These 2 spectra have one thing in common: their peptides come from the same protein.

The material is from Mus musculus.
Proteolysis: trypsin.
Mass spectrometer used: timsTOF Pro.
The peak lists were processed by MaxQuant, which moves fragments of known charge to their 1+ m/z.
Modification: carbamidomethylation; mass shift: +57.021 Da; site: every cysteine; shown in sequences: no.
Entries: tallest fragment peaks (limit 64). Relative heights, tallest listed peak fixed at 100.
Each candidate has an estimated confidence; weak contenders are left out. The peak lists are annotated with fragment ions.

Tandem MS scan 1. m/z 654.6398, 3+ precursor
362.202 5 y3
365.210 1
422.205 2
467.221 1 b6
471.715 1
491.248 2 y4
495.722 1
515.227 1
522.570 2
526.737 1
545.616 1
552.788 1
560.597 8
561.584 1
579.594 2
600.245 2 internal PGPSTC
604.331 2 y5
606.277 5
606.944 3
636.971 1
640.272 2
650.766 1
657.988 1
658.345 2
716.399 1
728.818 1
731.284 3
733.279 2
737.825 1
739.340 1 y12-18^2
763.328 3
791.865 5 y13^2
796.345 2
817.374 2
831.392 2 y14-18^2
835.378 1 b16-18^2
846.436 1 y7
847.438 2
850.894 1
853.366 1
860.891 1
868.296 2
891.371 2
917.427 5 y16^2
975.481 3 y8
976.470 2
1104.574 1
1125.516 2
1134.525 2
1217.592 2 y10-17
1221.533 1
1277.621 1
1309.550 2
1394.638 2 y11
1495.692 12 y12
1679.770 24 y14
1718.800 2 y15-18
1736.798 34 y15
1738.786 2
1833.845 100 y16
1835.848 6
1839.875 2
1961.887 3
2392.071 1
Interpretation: GAPGPSTCMKENQLESQK
ID confidence: near certain, 99%

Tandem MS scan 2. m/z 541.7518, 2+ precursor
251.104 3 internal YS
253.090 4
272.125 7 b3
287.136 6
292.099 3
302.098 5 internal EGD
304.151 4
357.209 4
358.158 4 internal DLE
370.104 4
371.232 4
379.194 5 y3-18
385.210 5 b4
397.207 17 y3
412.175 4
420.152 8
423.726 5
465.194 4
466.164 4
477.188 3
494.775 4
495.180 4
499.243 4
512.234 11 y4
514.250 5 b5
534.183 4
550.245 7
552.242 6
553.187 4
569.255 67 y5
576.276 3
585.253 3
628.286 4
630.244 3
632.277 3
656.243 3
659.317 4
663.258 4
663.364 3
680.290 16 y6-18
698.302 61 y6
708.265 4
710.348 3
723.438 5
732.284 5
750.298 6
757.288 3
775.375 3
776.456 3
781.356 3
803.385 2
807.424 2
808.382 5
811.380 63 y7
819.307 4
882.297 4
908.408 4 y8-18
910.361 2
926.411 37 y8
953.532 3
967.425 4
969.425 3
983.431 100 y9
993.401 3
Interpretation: VGDLEGDYSK
ID confidence: near certain, 99%

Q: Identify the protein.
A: A-kinase anchor protein 4 (Akap4, Q60662).

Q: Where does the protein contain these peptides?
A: VGDLEGDYSK (140-149), GAPGPSTCMKENQLESQK (607-624).

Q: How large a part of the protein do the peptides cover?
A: 28 of 849 residues covered (3%).